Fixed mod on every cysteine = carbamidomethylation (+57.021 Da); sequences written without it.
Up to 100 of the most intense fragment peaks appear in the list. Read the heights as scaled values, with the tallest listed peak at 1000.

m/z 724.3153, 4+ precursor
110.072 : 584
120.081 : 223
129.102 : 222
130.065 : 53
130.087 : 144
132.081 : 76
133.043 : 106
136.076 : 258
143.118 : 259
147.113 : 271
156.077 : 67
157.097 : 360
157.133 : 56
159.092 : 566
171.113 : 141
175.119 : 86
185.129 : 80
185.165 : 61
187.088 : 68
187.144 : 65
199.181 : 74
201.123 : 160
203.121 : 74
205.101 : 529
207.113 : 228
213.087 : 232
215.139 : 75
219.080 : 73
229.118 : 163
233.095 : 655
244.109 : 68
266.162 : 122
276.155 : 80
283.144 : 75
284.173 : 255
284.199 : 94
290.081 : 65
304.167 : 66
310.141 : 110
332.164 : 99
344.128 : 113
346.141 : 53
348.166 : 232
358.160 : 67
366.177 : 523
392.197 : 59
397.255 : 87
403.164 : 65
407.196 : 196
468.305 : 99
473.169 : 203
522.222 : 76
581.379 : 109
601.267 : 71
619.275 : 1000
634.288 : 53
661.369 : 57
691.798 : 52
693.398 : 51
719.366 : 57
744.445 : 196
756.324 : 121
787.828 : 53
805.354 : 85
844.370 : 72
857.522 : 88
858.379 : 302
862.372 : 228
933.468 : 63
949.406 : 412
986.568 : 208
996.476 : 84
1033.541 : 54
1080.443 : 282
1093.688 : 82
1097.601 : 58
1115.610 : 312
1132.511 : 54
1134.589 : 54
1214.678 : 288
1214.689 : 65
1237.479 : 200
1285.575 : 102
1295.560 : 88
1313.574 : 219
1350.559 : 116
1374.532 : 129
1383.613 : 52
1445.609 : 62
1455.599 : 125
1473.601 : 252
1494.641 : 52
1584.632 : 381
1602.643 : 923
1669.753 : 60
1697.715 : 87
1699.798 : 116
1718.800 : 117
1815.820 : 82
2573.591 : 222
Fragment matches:
m/z 147.113: y1 +K
m/z 276.155: y2 +E
m/z 407.196: y3 +M
m/z 522.222: y4 +D
m/z 619.275: y5 +P
m/z 310.141: y5++
m/z 805.354: y6 +W
m/z 862.372: y7 +G
m/z 949.406: y8 +S
m/z 1080.443: y9 +M
m/z 229.118: b2 +EV
m/z 366.177: b3 +H
m/z 1313.574: b11
m/z 1473.601: b12 +C
m/z 1602.643: b13 +E
m/z 129.102: y1-H2O
m/z 130.087: y1-NH3
m/z 601.267: y5-H2O
m/z 844.370: y7-H2O
m/z 348.166: b3-H2O
m/z 1295.560: b11-H2O
m/z 1455.599: b12-H2O
m/z 1584.632: b13-H2O
m/z 1697.715: b14-H2O
m/z 201.123: a2
m/z 1285.575: a11
m/z 1445.609: a12
m/z 143.118: int GL-CO
m/z 171.113: int GL
m/z 213.087: int PD
m/z 219.080: int MS
m/z 244.109: int GW
m/z 290.081: int CE
m/z 344.128: int PDM
m/z 403.164: int CEL
m/z 473.169: int PDME
m/z 110.072: H immonium
m/z 133.043: C(cam) immonium
m/z 136.076: Y immonium
m/z 159.092: W immonium
Candidate: EVHPGLYHCGYCELVMSGWPDMEK
Assignment confidence: very strong, 99%
Theoretical neutral mass: 2893.2332 Da
Error: -0.4 ppm
Explained intensity: 55%
Bonds covered: 14 of 23
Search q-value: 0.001

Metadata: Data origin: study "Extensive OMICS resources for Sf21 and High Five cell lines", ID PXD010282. The study's record names Spodoptera frugiperda and Trichoplusia ni. Sample details: strain: Sf21; material: cells; extract: tryptic peptides, high pH reversed-phase prefractionated; method: MaxQuant Andromeda peak list, HCD FTMS. The sample was digested using trypsin. Processing: isotope clusters collapsed and converted to charge 1; other peaks left as measured.